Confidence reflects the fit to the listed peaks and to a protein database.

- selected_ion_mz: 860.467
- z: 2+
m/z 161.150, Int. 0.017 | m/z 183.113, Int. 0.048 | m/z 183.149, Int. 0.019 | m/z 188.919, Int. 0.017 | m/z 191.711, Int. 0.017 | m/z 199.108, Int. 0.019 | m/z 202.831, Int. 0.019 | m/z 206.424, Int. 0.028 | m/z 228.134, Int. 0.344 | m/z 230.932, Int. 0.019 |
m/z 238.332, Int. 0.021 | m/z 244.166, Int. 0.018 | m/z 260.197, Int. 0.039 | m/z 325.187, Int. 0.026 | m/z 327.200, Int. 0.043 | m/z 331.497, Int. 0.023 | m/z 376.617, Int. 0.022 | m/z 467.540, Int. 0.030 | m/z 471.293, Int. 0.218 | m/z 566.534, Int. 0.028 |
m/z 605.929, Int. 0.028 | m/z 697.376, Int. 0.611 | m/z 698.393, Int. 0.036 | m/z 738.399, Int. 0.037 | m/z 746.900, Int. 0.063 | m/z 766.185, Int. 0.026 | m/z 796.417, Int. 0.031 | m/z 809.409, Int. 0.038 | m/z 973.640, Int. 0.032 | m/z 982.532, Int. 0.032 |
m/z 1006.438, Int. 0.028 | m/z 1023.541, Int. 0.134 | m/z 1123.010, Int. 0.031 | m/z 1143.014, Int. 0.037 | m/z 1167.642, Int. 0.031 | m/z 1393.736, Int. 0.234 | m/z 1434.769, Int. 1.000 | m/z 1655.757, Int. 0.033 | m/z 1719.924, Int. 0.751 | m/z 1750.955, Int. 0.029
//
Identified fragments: 260.197: y2+ +IK | 471.293: y4+ +PN | 697.376: y6+ +PE | 1167.642: y10+ | 1393.736: y12+ +PE | 746.900: y13++ +V | 228.134: b2+ +LN | 327.200: b3+ +V | 1023.541: b9+ | 738.399: y13-NH3++ | 1719.924: precursor+ | 325.187: PNI internal
Ranking:
* LNVPENLKDPEPNIK [0.90]
Modifications: none
Formula: C76H126N20O25
Cleavages seen: 6 of 14
Organism: Mus musculus
Observed mass: 1718.919 Da
Residues whose order the peaks leave open: L1-N2, P4-E5, N6-D9, P10-E11, P12-N13, I14-K15

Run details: The sample derives from Mus musculus. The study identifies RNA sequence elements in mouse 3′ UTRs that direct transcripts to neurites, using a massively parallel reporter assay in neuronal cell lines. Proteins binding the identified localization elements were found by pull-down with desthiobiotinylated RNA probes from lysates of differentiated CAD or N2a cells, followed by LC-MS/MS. Conditions of this sample: material: RNA pull-down eluate from differentiated neuronal cell lysate; extract: desthiobiotinylated RNA affinity purification. The proteins underwent trypsin digestion. Measured on Q Exactive HF. These are deconvoluted peaks, so an ion of higher charge, the precursor included, can appear at its 1+ m/z.